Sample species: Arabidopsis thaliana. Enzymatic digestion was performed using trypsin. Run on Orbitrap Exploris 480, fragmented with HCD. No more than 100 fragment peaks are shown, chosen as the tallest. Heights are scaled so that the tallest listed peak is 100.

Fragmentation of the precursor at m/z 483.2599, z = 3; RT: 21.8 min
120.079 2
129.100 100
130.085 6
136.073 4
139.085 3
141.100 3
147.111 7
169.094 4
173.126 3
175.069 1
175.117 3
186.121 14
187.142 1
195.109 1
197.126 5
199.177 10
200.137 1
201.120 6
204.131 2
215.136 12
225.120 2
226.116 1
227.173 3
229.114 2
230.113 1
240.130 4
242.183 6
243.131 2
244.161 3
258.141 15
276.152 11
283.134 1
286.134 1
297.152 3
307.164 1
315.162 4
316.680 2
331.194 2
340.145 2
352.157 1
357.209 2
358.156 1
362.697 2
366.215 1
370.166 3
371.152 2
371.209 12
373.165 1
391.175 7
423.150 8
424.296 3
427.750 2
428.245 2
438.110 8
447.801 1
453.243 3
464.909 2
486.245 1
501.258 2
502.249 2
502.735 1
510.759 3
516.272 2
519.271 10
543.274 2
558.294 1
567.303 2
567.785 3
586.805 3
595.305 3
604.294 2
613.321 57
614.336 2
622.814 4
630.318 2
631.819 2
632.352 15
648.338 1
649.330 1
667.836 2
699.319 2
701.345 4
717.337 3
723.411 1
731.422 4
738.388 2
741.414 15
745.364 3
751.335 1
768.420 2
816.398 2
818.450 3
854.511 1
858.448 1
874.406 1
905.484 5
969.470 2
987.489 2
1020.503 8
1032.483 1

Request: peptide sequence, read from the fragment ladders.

A neutral mass of 1446.758 Da follows from the precursor at m/z 483.2599 with charge 3+.

y series, read from the C-terminus, starting from water plus a proton (19.018):
y1 147.111: +128.093 = K
y2 276.152: +129.041 = E
y3 391.175: +115.023 = D
y4 519.271: +128.096 = K
y5 632.352: +113.081 = L/I
y6 731.422: +99.070 = V
y7 818.450: +87.028 = S
y8 905.484: +87.034 = S
y9 1020.503: +115.019 = D
MH+ minus the last y ion: 427.26 = residues not identified by this step

The b ions, taken from the N-terminus, build up from a proton (1.007):
b2 186.121: +185.114 = a gap, perhaps G + K
b3 315.162: +129.041 = E
b4 428.245: +113.083 = L/I
b5 543.274: +115.029 = D
b7 717.337: +174.063 = tentatively S + S
b8 816.398: +99.061 = V

From these steps alone: [gap 185.114]ELDSSVLKDEK. L is written for L/I.

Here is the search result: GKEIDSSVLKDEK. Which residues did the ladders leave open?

- GK: calculated 185.116, observed 185.114
Calculated mass 1446.757 Da; observed 1446.758 Da.

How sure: firm
What each peak is: y1-H2O+ at 129.100; y1-NH3+ at 130.085; y1+ at 147.111; b2-NH3+ at 169.094; b2+ at 186.121; y2-H2O+ at 258.141; y2+ at 276.152; b3-H2O+ at 297.152; b3+ at 315.162; y5++ at 316.680; EID-H2O internal at 340.145; y6-H2O++ at 357.209; EID internal at 358.156; y6++ at 366.215; y3-H2O+ at 373.165; y3+ at 391.175; b4+ at 428.245; y8++ at 453.243; y4-H2O+ at 501.258; y4-NH3+ at 502.249; y9++ at 510.759; y4+ at 519.271; b5+ at 543.274; y10-H2O++ at 558.294; y10++ at 567.303; b11++ at 586.805; y5-H2O+ at 614.336; y11-H2O++ at 622.814; y11++ at 631.819; y5+ at 632.352; b7-H2O+ at 699.319; b7+ at 717.337; y6+ at 731.422; b8+ at 816.398; y7+ at 818.450; y8+ at 905.484; y9+ at 1020.503